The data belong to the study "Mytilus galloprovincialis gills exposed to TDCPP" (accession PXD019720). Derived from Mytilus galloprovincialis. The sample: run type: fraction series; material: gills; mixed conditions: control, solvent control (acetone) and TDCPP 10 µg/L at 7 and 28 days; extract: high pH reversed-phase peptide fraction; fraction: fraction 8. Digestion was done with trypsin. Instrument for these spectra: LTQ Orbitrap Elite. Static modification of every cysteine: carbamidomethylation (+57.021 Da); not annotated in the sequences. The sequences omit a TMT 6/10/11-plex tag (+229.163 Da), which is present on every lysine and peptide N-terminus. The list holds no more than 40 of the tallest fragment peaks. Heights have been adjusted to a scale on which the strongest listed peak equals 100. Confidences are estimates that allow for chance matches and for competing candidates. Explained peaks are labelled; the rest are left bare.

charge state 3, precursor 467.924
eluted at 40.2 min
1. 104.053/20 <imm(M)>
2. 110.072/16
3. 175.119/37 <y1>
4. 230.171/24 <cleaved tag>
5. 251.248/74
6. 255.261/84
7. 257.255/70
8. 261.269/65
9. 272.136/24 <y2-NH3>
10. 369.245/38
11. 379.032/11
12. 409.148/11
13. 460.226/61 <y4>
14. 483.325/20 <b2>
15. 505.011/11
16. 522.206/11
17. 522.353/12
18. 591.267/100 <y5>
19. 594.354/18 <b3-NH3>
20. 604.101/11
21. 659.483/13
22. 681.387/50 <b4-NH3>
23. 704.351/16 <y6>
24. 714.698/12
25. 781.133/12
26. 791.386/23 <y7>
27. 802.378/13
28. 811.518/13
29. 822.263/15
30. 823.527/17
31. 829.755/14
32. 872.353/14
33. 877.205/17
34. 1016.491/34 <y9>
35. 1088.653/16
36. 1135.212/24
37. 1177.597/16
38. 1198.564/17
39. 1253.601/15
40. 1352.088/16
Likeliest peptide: RPQSLMGNNR - confident
Modifications: only the fixed ones
Molecular formula: C54[13C]4H101N20[15N]O17S
Monoisotopic mass: 1400.7510 Da
Intensity explained: 39%
Protein: Nucleolin (MGAL_10B010794, A0A8B6CDF0)
Protein's organism: Mytilus galloprovincialis
Residues the ladder does not order: G7-N9